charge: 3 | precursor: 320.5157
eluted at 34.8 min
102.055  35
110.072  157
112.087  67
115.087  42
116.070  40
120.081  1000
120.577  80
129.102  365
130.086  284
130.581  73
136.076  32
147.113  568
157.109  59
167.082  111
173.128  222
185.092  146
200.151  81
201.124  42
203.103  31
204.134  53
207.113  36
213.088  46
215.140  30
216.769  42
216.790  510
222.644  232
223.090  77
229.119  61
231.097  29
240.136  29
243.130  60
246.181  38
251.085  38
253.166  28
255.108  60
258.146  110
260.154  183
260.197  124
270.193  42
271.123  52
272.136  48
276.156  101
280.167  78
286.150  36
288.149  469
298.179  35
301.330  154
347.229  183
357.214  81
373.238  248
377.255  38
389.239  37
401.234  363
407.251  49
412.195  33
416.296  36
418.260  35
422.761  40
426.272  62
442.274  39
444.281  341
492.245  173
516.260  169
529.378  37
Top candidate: RMLDPSIK (high, 99%)
PTMs: none
Monoisotopic mass: 958.5270 Da
Error: -1.8 ppm
Share of listed intensity explained: 47%
Neutral mass: 958.525 Da
Fragment annotation:
147.113: y_1
260.197: y_2
347.229: y_3
444.281: y_4
222.644: y_4(2+)
288.149: b_2
401.234: b_3
516.260: b_4
129.102: y_1-H2O
130.086: y_1-NH3
426.272: y_4-H2O
271.123: b_2-NH3
260.154: a_2
373.238: a_3
280.167: internal-PSI-H2O
298.179: internal-PSI
112.087: R-NH3 immonium

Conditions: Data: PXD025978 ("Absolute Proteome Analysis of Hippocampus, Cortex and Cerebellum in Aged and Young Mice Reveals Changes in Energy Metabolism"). The sample was obtained from Mus musculus. Sample details: strain: C57BL/10J; extract: SDS lysate, MED FASP LysC and trypsin digest. The digestion used trypsin. Instrument: Q Exactive HF; fragmentation: HCD.